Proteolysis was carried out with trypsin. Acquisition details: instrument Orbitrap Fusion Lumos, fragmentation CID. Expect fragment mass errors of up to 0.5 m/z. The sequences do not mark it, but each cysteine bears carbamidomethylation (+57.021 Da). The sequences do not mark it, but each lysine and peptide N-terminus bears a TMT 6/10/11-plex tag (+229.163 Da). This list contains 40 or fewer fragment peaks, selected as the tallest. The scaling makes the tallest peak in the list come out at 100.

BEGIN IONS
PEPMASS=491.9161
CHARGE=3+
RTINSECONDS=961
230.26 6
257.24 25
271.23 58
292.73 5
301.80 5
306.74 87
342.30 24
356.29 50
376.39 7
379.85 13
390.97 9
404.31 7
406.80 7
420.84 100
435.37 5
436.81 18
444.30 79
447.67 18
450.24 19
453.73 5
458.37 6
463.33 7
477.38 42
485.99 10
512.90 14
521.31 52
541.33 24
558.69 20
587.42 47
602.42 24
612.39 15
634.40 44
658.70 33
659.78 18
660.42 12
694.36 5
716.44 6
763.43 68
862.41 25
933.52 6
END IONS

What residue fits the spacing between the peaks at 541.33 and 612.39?
The residue matching the gap of 71.06 is alanine (A), residue mass 71.04.

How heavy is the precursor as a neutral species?
(m/z − 1.00728) × 3 = 1472.726 Da.

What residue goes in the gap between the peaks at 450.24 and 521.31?
Observed 71.07, residue mass 71.04, matched to alanine (A).

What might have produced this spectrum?
SSHAVELACRD (0.99)

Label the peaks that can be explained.
y3 at 450.24 | y4 at 521.31 | y5 at 634.40 | y6 at 763.43 | y7 at 862.41 | y8 at 933.52 | b2 at 404.31 | b3 at 541.33 | b3(2+) at 271.23 | b4 at 612.39 | b4(2+) at 306.74 | b5(2+) at 356.29 | b6(2+) at 420.84 | b7(2+) at 477.38 | b8(2+) at 512.90 | b10(3+) at 447.67 | y8-H2O(2+) at 458.37 | a2 at 376.39 | precursor-H2O(3+) at 485.99